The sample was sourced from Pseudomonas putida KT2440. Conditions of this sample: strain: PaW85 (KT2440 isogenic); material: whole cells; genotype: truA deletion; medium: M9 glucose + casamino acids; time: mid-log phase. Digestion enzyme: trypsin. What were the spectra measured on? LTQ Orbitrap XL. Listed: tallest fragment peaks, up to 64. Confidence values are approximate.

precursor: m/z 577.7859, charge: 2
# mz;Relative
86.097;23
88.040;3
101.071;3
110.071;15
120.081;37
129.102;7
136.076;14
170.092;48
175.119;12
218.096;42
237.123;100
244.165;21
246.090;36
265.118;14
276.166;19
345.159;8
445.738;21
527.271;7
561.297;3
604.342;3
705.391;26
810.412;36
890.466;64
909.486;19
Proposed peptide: NMVGAFYQPK (probable)
PTMs: none
Elemental formula: C53H79N13O14S
Theoretical neutral mass: 1153.5590 Da
Mass error: -1.5 ppm
Share of listed intensity explained: 38%
Backbone bonds with an ion: 3 of 9
Source protein: 3-dehydroquinate synthase (aroB, Q88CV2)
Protein positions: 150-159
Taxon: Pseudomonas putida
Precursor neutral mass: 1153.557 Da
Interpreted peaks:
y(2) 244.165
y(7) 810.412
y(8) 909.486
b(2) 246.090
b(3) 345.159
y(1)-18 129.102
a(2) 218.096
imm(Q) 101.071
imm(F) 120.081
imm(Y) 136.076